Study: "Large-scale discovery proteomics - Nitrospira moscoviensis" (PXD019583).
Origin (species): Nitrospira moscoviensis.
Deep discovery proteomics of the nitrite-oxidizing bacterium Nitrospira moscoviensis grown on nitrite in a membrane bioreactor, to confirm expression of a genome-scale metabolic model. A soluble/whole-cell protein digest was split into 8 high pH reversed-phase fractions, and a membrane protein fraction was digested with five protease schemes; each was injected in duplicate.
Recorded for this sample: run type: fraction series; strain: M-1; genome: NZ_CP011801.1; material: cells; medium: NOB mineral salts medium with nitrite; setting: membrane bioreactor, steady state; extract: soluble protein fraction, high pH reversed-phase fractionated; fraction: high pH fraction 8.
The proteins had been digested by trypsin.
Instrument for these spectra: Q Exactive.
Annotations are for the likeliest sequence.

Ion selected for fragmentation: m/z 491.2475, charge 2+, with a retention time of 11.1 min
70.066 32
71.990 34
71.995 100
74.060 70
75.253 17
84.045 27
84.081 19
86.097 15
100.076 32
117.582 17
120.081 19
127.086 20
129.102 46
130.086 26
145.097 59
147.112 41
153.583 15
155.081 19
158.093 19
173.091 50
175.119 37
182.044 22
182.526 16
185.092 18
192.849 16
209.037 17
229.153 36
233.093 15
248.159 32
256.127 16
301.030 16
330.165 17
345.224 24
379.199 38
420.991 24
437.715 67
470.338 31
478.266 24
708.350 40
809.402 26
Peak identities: y(1) +K = 147.112, y(2) +T = 248.159, y(3) +M = 379.199, y(4) +V = 478.266, y(6) +TE = 708.350, y(7) +T = 809.402, b(2) +AT = 173.091, y(1)-H2O = 129.102, y(1)-NH3 = 130.086, b(2)-H2O = 155.081, b(3)-H2O = 256.127, a(2) = 145.097, int(TEV) = 330.165, imm T = 74.060, imm E-H2O = 84.045, imm K-NH3 = 84.081
Peptide: ATTTEVMTK, probability 99%
Mods: none | Molecular formula: C40H72N10O16S | Calculated mass: 980.4848 Da | Intensity explained: 46% | Bond coverage: 6 of 8 | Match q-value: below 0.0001 | Species: Nitrospira moscoviensis | Precursor neutral mass: 980.480 Da | Order taken from the database: A1-T2, T4-E5